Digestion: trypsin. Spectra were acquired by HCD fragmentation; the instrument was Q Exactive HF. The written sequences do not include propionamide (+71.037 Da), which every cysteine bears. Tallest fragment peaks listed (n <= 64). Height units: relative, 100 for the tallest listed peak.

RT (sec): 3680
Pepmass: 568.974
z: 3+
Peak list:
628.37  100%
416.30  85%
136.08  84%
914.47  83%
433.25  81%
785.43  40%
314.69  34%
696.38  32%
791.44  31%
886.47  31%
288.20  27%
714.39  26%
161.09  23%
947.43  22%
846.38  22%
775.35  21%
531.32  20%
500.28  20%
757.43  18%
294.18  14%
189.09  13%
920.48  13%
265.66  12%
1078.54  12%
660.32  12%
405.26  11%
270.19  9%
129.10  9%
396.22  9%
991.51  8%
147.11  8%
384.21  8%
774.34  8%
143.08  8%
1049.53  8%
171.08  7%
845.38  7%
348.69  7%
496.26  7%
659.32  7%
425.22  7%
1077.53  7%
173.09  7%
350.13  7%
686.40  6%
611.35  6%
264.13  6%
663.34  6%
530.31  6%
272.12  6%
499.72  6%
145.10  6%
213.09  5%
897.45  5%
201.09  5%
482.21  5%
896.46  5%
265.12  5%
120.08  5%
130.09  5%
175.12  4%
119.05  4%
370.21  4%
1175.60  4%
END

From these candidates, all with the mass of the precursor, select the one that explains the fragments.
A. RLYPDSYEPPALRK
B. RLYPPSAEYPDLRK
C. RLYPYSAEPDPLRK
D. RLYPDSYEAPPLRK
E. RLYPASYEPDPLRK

Answer: B
b and y ion matches: 7 for A, 20 for B, 10 for C, 7 for D and 10 for E.

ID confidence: confident
What each peak is: 628.37 (y5), 416.30 (y3), 136.08 (imm Y), 914.47 (b8), 433.25 (b3), 785.43 (b7), 314.69 (y5^2), 696.38 (b6-H2O), 791.44 (y6), 886.47 (a8), 714.39 (b6), 531.32 (y4), 757.43 (a7), 920.48 (y7), 265.66 (b4^2), 1078.54 (y9), 405.26 (a3), 270.19 (b2), 129.10 (y1-H2O), 396.22 (y6^2), 991.51 (y8), 147.11 (y1), 384.21 (b7-H2O^2), 1049.53 (a9), 348.69 (b6-H2O^2), 496.26 (y8^2), 1077.53 (b9), 173.09 (internal AE-CO), 686.40 (a6), 611.35 (y5-NH3), 530.31 (b4), 213.09 (internal PD), 897.45 (b8-NH3), 201.09 (internal AE), 896.46 (b8-H2O), 130.09 (y1-NH3), 1175.60 (y10)